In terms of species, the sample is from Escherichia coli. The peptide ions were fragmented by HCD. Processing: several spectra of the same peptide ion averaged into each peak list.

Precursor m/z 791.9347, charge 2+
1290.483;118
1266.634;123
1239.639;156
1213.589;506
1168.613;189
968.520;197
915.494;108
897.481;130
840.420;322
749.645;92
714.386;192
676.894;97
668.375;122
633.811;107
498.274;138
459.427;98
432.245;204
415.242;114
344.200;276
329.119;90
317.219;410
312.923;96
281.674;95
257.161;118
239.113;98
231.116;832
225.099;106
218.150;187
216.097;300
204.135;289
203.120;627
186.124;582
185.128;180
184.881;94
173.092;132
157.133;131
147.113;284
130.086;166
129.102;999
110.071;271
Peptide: MVIATVKGDVHDIGK
Match confidence: 0.99
Formula: C69H119N19O21S | Monoisotopic mass: 1581.8549 Da | Intensity explained: 75% | Bond coverage: 10 of 14 | Stretches of unproven order: M1-V2, T5-V6, G8-D9, V10-H11
Ions assigned: imm(H) (110.07); y1-H2O (129.10); y1-NH3 (130.09); y1 (147.11); int. IA-CO (157.13); int. AT (173.09); int. IA (185.13); y2-H2O (186.12); a2 (203.12); y2 (204.14); b2 (231.12); y3 (317.22); b3 (344.20); b4 (415.24); y4 (432.25); b5-H2O (498.27); y6 (668.38); y13 2+ (676.89); y8 (840.42); b9-H2O (897.48); b9 (915.49); y9 (968.52); y11 (1168.61); y12 (1239.64); b12 (1266.63)